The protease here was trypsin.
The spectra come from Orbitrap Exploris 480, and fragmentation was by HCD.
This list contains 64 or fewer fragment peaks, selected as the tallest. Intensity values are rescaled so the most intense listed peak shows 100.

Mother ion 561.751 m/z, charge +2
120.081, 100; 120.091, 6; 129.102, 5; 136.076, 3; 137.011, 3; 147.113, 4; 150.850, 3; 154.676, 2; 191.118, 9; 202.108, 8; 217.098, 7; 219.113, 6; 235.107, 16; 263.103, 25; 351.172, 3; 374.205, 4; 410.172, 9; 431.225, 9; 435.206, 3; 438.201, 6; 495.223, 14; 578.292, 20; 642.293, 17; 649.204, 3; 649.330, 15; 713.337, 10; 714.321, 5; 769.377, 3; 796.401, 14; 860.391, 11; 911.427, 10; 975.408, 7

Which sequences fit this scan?
FDFAFGSGM[Oxidation]K
Confidence: almost certain

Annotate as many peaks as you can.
{"120.081": "imm(F)", "129.102": "y(1)-H2O+", "147.113": "y(1)+", "191.118": "int. FA-CO", "219.113": "int. FA", "235.107": "a(2)+", "263.103": "b(2)+", "351.172": "y(3)+", "374.205": "y(4)-CH4SO+", "410.172": "b(3)+", "431.225": "y(5)-CH4SO+", "438.201": "y(4)+", "495.223": "y(5)+", "578.292": "y(6)-CH4SO+", "642.293": "y(6)+", "649.330": "y(7)-CH4SO+", "713.337": "y(7)+", "796.401": "y(8)-CH4SO+", "860.391": "y(8)+", "911.427": "y(9)-CH4SO+"}

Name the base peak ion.
m/z: 120.081 | Ion: imm(F) | Description: the immonium ion of phenylalanine